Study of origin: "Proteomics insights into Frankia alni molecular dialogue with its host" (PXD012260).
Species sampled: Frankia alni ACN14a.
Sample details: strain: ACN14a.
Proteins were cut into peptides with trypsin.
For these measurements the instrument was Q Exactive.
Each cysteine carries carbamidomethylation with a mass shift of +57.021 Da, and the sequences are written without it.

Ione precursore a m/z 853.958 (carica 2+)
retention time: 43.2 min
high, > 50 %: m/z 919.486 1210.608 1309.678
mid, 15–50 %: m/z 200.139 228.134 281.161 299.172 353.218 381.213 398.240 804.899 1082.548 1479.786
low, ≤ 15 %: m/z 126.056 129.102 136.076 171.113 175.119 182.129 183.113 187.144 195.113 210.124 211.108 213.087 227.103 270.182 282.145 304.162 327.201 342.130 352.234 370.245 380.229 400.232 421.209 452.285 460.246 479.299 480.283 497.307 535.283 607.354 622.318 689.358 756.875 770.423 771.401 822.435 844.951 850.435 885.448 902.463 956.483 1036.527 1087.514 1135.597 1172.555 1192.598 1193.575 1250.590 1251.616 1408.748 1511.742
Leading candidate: QVAVVQYPSLSSSSVR
Certainty: very strong, 99%
Monoisotopic mass: 1705.8999 Da | Matched intensity: 79% | Source protein: Heat-inducible transcription repressor HrcA (hrcA, Q0RP78) | Residues: 119-134 | Residues whose order the peaks leave open: Q1-V2, S9-L10, S12-V15
What each peak is: 136.076 -> Y immonium, 171.113 -> VA internal, 175.119 -> y1, 200.139 -> a2, 210.124 -> b2-H2O, 211.108 -> b2-NH3, 228.134 -> b2, 270.182 -> VAV internal, 281.161 -> b3-H2O, 282.145 -> b3-NH3, 299.172 -> b3, 327.201 -> VVQ internal, 370.245 -> a4, 380.229 -> b4-H2O, 381.213 -> b4-NH3, 398.240 -> b4, 460.246 -> y9++, 479.299 -> b5-H2O, 480.283 -> b5-NH3, 497.307 -> b5, 535.283 -> y5, 607.354 -> b6-H2O, 622.318 -> y6, 770.423 -> b7-H2O, 771.401 -> b7-NH3, 822.435 -> y8, 844.951 -> p-H2O++, 902.463 -> y9-NH3, 919.486 -> y9, 1082.548 -> y10, 1192.598 -> y11-H2O, 1193.575 -> y11-NH3, 1210.608 -> y11, 1309.678 -> y12, 1408.748 -> y13, 1479.786 -> y14